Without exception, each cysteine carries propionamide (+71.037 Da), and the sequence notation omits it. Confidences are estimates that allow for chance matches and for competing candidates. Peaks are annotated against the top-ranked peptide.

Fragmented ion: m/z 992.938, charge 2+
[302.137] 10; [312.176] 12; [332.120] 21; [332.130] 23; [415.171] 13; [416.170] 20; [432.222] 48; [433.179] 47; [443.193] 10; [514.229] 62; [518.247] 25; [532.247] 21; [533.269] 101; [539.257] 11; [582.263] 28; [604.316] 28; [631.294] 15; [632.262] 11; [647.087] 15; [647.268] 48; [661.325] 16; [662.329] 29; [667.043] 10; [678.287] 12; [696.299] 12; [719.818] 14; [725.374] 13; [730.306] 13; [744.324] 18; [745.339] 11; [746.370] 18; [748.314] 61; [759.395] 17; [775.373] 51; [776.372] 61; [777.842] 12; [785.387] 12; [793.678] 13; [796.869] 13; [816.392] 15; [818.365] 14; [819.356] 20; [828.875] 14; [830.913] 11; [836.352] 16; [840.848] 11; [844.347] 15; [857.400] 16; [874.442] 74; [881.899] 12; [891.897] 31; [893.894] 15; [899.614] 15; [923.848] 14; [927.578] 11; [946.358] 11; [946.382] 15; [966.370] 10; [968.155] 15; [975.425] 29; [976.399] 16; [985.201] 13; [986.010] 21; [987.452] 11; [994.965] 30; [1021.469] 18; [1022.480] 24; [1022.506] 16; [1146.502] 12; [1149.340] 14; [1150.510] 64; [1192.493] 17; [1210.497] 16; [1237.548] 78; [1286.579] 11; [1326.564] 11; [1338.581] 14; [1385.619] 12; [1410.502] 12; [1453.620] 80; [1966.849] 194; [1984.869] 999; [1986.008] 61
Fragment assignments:
302.137	int(AET)
332.130	b3
415.171	b4-H2O
432.222	y3
433.179	b4
514.229	b5-H2O
532.247	b5
533.269	y4
604.316	y5
647.268	b6
661.325	y6
730.306	b7-H2O
748.314	b7
775.373	y7
818.365	y15-H2O(2+)
857.400	y8-NH3
874.442	y8
891.897	y16(2+)
946.382	b9-H2O
1021.469	y9
1146.502	b11-CH4SO
1150.510	y10
1192.493	b11-H2O
1210.497	b11
1237.548	y11
1338.581	y12
1453.620	y13
1984.869	precursor
Proposed peptide: MAETVDTSEM(ox)VNGATEQR
Certainty: 0.99
Close rivals: none in contention
Mods: oxidation on M10; Chemical formula: C77H129N23O34S2; Intensity explained: 64%; Bonds covered: 14 of 17; From protein: Spectrin beta chain, non-erythrocytic 1 (SPTBN1, Q01082); Location: 2141-2158; Measured neutral mass: 1983.861 Da; Stretches of unproven order: M1-A2, E16-R18

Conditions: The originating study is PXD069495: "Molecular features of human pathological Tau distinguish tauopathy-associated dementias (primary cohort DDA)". The sample was sourced from Homo sapiens. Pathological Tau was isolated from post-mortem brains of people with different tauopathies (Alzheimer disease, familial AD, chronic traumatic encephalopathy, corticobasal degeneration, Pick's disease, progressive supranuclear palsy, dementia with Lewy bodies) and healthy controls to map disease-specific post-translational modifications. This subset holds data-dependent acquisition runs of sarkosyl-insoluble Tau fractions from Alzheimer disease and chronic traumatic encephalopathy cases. The sample: material: cerebral cortex; clinical group: chronic traumatic encephalopathy; extract: sarkosyl-insoluble fraction. The proteins had been digested by trypsin. Acquisition instrument: timsTOF Pro.